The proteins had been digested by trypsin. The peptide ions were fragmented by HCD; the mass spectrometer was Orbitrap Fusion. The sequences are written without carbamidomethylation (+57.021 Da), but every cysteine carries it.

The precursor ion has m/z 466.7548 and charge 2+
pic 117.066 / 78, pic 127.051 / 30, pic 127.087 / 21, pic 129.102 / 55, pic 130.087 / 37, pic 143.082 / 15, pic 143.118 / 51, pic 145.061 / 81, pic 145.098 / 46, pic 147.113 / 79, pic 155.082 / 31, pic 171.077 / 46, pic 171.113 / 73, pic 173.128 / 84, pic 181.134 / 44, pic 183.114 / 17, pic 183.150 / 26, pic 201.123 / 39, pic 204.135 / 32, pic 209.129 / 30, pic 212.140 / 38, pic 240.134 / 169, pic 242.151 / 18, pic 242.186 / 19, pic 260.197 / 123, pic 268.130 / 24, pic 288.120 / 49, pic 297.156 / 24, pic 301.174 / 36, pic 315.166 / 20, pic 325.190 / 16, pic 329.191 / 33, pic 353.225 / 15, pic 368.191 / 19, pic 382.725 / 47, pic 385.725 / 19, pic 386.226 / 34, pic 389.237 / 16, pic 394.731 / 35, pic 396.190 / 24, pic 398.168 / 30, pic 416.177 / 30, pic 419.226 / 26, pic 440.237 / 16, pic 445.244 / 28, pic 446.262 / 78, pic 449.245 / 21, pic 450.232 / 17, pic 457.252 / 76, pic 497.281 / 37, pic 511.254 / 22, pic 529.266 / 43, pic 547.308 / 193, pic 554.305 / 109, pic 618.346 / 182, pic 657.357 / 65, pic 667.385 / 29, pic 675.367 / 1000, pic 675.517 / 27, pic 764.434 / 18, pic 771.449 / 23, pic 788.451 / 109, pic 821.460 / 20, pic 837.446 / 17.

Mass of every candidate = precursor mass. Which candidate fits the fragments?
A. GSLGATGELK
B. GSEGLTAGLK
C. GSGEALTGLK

Best fit: A

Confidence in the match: 99%
Peak labels: 117.07 = a2; 127.05 = b2-H2O; 129.10 = y1-H2O; 130.09 = y1-NH3; 143.12 = internal LG-CO; 145.06 = b2; 147.11 = y1; 171.11 = internal LG; 173.13 = internal SL-CO; 183.11 = internal SL-H2O; 201.12 = internal SL; 240.13 = b3-H2O; 242.15 = internal LGA; 242.19 = y2-H2O; 260.20 = y2; 288.12 = internal TGE; 297.16 = b4-H2O; 315.17 = b4; 368.19 = b5-H2O; 385.73 = y8-H2O^2; 389.24 = y3; 394.73 = y8^2; 446.26 = y4; 547.31 = y5; 618.35 = y6; 657.36 = y7-H2O; 675.37 = y7; 788.45 = y8